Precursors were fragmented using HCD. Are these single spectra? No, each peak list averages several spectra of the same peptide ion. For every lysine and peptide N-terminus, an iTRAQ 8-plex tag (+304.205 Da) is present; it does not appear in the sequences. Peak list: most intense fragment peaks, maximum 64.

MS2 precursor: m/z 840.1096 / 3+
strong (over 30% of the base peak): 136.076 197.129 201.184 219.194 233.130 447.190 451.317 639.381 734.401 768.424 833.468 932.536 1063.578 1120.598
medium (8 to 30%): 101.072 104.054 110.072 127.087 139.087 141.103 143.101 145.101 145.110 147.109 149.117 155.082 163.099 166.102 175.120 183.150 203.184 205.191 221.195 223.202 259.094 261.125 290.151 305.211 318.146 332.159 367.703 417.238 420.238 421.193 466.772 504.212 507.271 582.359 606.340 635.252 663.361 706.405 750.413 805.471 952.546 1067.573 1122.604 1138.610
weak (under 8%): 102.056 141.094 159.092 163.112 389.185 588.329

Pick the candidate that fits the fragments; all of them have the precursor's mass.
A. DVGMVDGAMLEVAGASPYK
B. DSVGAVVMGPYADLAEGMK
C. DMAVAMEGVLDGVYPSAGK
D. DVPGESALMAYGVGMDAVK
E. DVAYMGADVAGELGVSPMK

DSVGAVVMGPYADLAEGMK, listed as B.

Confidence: firm
Identified fragments: {"immonium E": 102.056, "immonium M": 104.054, "GP-CO internal": 127.087, "immonium Y": 136.076, "GP internal": 155.082, "PY-CO internal": 233.130, "PY internal": 261.125, "intact tag": 305.211, "GPY internal": 318.146, "PYA internal": 332.159, "GPYA internal": 389.185, "b1": 420.238, "PYAD internal": 447.190, "y1": 451.317, "b2": 507.271, "y2": 582.359, "b3-H2O": 588.329, "b3": 606.340, "y3": 639.381, "b4": 663.361, "a5": 706.405, "b5": 734.401, "y4-H2O": 750.413, "y4": 768.424, "a6": 805.471, "b6": 833.468, "b7": 932.536, "y6": 952.546, "b8": 1063.578, "y7": 1067.573, "b9": 1120.598, "y8": 1138.610}